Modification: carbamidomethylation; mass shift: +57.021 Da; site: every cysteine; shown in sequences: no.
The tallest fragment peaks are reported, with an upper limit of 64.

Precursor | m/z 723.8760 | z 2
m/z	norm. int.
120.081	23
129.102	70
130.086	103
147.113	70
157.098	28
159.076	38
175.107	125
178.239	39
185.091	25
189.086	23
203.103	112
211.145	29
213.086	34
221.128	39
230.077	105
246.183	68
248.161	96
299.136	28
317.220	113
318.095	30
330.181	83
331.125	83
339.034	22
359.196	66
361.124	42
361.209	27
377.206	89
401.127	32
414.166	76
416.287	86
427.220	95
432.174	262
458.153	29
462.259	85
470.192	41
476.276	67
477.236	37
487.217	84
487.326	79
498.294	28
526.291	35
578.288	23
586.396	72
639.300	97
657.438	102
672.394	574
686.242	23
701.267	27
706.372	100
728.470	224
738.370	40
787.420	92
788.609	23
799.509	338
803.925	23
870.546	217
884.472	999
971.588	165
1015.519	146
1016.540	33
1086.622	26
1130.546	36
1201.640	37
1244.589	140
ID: GTSDDTAAAAVAVGLK (0.99)
Formula: C60H103N17O24
Calculated monoisotopic mass: 1445.7362 Da
Precursor error: +0.9 ppm
From protein: Trifunctional enzyme subunit alpha, mitochondrial (LOC113493488, A0A7E5VG73)
Protein's organism: Trichoplusia ni
Neutral mass: 1445.737 Da
Peak annotations: 147.113 -> y1 +K; 317.220 -> y3 +GL; 416.287 -> y4 +V; 487.326 -> y5 +A; 586.396 -> y6 +V; 657.438 -> y7 +A; 728.470 -> y8 +A; 799.509 -> y9 +A; 870.546 -> y10 +A; 971.588 -> y11 +T; 1086.622 -> y12 +D; 1201.640 -> y13 +D; 159.076 -> b2 +GT; 1130.546 -> b13; 129.102 -> y1-H2O; 130.086 -> y1-NH3; 458.153 -> b5-H2O; 701.267 -> b8-H2O; 318.095 -> internal-SDD

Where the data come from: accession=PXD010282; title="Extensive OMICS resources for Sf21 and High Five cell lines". Organisms in this study: Spodoptera frugiperda and Trichoplusia ni. The sample: strain: High Five; material: cells; extract: tryptic peptides, high pH reversed-phase prefractionated; method: MaxQuant Andromeda peak list, HCD FTMS. For digestion, trypsin was used. The software merged each recognised isotope cluster into one peak at charge 1.